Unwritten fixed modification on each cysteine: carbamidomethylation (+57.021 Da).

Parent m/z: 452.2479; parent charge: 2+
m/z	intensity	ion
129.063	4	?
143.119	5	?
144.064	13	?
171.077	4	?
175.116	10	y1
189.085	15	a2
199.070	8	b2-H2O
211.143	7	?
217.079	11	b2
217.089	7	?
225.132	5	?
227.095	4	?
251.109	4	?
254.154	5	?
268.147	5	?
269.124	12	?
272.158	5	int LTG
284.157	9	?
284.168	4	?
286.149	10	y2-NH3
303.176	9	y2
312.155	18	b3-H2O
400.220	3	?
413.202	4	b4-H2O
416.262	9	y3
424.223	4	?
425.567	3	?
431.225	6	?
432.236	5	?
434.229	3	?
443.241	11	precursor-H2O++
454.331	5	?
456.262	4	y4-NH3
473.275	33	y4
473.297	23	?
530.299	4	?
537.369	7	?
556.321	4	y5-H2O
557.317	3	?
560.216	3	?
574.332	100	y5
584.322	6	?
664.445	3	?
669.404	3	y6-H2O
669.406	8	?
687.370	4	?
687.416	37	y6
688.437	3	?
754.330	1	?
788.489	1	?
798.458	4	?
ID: DTLTGIQR
Reliability: confident
Lower-ranked matches: -
Modified residues: none
Molecular formula: C37H66N12O14
Monoisotopic mass: 902.4821 Da
Explained intensity: 61%
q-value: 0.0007
Precursor neutral mass: 902.481 Da
Residues the ladder does not order: D1-T2

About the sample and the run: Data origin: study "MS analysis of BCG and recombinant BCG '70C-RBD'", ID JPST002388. Sample details: organism: Mycobacterium bovis BCG; medium: Sauton medium; extract: SDS-PAGE gel band, in-gel trypsin digest. Cleaved with trypsin. Acquisition was done on TripleTOF 5600.